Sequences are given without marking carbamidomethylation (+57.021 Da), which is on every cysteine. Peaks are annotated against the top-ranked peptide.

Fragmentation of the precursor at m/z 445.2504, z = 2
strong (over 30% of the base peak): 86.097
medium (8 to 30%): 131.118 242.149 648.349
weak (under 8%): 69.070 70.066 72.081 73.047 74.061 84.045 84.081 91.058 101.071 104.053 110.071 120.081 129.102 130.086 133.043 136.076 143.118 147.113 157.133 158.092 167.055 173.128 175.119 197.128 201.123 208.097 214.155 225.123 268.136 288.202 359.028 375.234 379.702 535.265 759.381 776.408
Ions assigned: 86.097: immonium L/I, 648.349: y5, 242.149: b2, 175.119: y1, 535.265: y4, 379.702: y6-H2O 2+, 225.123: b2-NH3, 375.234: y3, 133.043: immonium C(cam), 759.381: y6-NH3, 776.408: y6, 201.123: int SL, 173.128: int SL-CO, 288.202: y2, 101.071: immonium Q, 214.155: a2, 84.045: immonium Q-NH3, 158.092: y1-NH3, 268.136: y4 2+
Suggested sequence: IQLCSLR (confident)
Modifications: only the fixed ones | Chemical formula: C37H68N12O11S | Mass error: +1.3 ppm | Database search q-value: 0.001

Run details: The protease here was trypsin. Spectra were acquired by HCD fragmentation; the instrument was Q Exactive.